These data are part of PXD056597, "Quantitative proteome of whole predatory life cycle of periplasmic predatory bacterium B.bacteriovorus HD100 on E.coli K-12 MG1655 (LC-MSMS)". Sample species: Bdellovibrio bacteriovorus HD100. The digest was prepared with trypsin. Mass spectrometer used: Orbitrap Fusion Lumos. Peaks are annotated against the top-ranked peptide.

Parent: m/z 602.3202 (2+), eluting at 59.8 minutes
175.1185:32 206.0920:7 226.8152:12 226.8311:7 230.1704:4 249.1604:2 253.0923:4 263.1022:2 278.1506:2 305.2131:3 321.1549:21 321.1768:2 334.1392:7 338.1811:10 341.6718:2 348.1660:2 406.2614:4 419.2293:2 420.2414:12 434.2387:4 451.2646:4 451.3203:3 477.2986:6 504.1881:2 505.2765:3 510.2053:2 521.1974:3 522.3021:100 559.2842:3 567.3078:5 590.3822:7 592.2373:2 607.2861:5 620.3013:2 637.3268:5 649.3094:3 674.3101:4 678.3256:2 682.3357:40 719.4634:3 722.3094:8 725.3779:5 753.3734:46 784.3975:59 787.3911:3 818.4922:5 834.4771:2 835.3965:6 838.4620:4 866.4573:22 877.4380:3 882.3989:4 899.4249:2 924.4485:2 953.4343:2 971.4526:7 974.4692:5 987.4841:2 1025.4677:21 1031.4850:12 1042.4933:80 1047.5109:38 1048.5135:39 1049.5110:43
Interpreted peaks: 175.1185 (y1 +R), 338.1811 (y2 +Y), 451.2646 (y3 +I), 522.3021 (y4 +A), 637.3268 (y5 +D), 784.3975 (y6 +F), 420.2414 (b1 +(+304.21)-D), 567.3078 (b2 +F), 682.3357 (b3 +D), 753.3734 (b4 +A), 866.4573 (b5 +I), 321.1549 (y2-17), 434.2387 (y3-17), 505.2765 (y4-17), 620.3013 (y5-17), 725.3779 (a4), 838.4620 (a5), 263.1022 (int(FD)), 334.1392 (int(FDA)), 305.2131 (cleaved tag)
Best hit: (+304.21)-DFDAIYR
Certainty: 99%
PTMs: a TMTpro tag on the N-terminus
Calculated monoisotopic mass: 1202.6256 Da
Matched intensity: 50%
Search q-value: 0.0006
Protein match: Uncharacterized protein (Bd3119, Q6MIN4)
Protein's organism: Bdellovibrio bacteriovorus
Precursor neutral mass: 1202.626 Da
Residues whose order the peaks leave open: none